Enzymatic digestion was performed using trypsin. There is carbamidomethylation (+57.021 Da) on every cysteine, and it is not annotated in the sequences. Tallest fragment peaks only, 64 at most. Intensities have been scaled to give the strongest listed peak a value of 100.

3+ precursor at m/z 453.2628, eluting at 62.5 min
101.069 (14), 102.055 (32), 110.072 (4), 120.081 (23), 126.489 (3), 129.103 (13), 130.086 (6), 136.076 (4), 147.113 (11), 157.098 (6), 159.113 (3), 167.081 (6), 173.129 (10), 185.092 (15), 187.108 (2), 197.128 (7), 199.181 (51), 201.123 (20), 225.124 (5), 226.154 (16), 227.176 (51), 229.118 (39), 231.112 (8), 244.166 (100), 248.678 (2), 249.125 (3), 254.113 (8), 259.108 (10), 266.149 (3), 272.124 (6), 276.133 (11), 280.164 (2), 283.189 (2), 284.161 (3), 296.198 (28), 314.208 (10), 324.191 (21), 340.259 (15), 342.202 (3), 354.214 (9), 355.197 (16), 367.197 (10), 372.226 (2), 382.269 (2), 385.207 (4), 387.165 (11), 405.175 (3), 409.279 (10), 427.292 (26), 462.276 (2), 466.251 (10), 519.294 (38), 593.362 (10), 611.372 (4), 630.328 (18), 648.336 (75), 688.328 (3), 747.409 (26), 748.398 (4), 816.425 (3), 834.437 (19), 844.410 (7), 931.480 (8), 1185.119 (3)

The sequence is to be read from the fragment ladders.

Precursor neutral mass is 1356.767 Da (m/z 453.2628, charge state 3+).

y ladder from the C-terminus, baseline water + proton = 19.018:
y1 147.113: +128.095 = K
y2 244.166: +97.053 = P
y3 372.226: +128.060 = Q
y4 519.294: +147.068 = F
y5 648.336: +129.042 = E
y6 747.409: +99.073 = V
y7 834.437: +87.028 = S
y8 931.480: +97.043 = P
From the end of the y ladder to the whole peptide (MH+): 426.29 = a stretch that the mass alone does not identify

The b series goes from the N-terminus, and its starting value is a proton (1.007):
b2 227.176: +226.169 = a mass that would fit L/I + L/I
b3 340.259: +113.083 = L/I
b4 427.292: +87.033 = S
b6 611.372: +184.080 = a gap consistent with P + S

That gives [gap 226.169]LSPSVEFQPK; these steps do not settle the rest. Any L could be I.

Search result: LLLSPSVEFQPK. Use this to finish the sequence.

Gap 226.169 -> LL (226.168)
Total: 1356.765 Da calculated, 1356.767 Da from the precursor.

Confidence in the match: 99%
Peak assignments: 244.166 (y2), 648.336 (y5), 199.181 (a2), 227.176 (b2), 229.118 (int(VE)), 519.294 (y4), 102.055 (imm E), 296.198 (int(LLS-H2O)), 427.292 (b4), 747.409 (y6), 120.081 (imm F), 201.123 (int(LS)), 834.437 (y7), 630.328 (y5-H2O), 226.154 (y2-H2O), 355.197 (y3-NH3), 340.259 (b3), 185.092 (int(SP)), 129.103 (y1-H2O), 276.133 (int(FQ)), 147.113 (y1), 387.165 (int(EFQ-H2O)), 314.208 (int(LLS)), 409.279 (b4-H2O), 593.362 (b6-H2O), 466.251 (y8^2), 173.129 (int(LS-CO)), 354.214 (y3-H2O), 931.480 (y8), 254.113 (int(SPS-H2O)), 157.098 (int(SP-CO)), 272.124 (int(SPS)), 167.081 (int(SP-H2O)), 130.086 (y1-NH3), 385.207 (int(LSPS)), 611.372 (b6), 688.328 (int(PSVEFQ)), 266.149 (int(PSV-H2O)), 405.175 (int(EFQ)), 816.425 (y7-H2O), 159.113 (int(SV-CO)), 284.161 (int(PSV)), 372.226 (y3), 187.108 (int(SV))